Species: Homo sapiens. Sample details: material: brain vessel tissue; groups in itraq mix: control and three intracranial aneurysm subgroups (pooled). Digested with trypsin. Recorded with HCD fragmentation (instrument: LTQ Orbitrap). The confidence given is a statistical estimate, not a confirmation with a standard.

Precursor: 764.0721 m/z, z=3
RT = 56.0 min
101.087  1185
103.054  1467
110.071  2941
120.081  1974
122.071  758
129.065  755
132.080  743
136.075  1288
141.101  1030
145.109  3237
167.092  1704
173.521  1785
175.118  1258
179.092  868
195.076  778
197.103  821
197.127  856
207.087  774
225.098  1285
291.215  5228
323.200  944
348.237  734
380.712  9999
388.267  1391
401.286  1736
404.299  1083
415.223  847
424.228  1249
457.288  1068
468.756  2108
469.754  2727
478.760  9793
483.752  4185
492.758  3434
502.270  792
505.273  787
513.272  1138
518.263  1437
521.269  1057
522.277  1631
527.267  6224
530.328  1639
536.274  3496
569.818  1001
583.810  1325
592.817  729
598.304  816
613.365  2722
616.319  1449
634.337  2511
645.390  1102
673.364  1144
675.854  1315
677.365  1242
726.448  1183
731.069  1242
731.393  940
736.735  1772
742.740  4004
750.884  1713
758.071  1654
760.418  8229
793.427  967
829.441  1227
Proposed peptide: (itraq4)-NNK(itraq4)DSHSLTTNIM(ox)EILR - 99%
Chemical formula: C90[13C]6H164N28[15N]2O32S | Calculated monoisotopic mass: 2289.1991 Da | Precursor error: -2.0 ppm | Explained intensity: 56% | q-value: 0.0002 | Source protein: Fibrinogen alpha chain (FGA, P02671) | Location: 98-114 | Precursor neutral mass: 2289.194 Da | Order not shown by the fragments: N1-K3, T9-N11
Annotation:
101.087  1185 unassigned
103.054  1467 unassigned
110.071  2941 H immonium
120.081  1974 unassigned
122.071  758 unassigned
129.065  755 unassigned
132.080  743 unassigned
136.075  1288 unassigned
141.101  1030 unassigned
145.109  3237 tag ion
167.092  1704 unassigned
173.521  1785 unassigned
175.118  1258 y1
179.092  868 unassigned
195.076  778 unassigned
197.103  821 internal-SH-CO
197.127  856 unassigned
207.087  774 internal-SH-H2O
225.098  1285 internal-SH
291.215  5228 unassigned
323.200  944 b3^2
348.237  734 unassigned
380.712  9999 b4^2
388.267  1391 unassigned
401.286  1736 y3
404.299  1083 unassigned
415.223  847 b5-H2O^2
424.228  1249 b5^2
457.288  1068 unassigned
468.756  2108 unassigned
469.754  2727 unassigned
478.760  9793 unassigned
483.752  4185 b6-H2O^2
492.758  3434 b6^2
502.270  792 internal-NK(itraq4)D
505.273  787 unassigned
513.272  1138 unassigned
518.263  1437 unassigned
521.269  1057 unassigned
522.277  1631 unassigned
527.267  6224 b7-H2O^2
530.328  1639 y4
536.274  3496 b7^2
569.818  1001 unassigned
583.810  1325 b8-H2O^2
592.817  729 b8^2
598.304  816 unassigned
613.365  2722 y5-CH4SO
616.319  1449 unassigned
634.337  2511 b9-H2O^2
645.390  1102 b3
673.364  1144 unassigned
675.854  1315 unassigned
677.365  1242 y5
726.448  1183 y6-CH4SO
731.069  1242 unassigned
731.393  940 unassigned
736.735  1772 unassigned
742.740  4004 precursor-CH4SO^3
750.884  1713 b11^2
758.071  1654 precursor-H2O^3
760.418  8229 b4
793.427  967 unassigned
829.441  1227 b5-H2O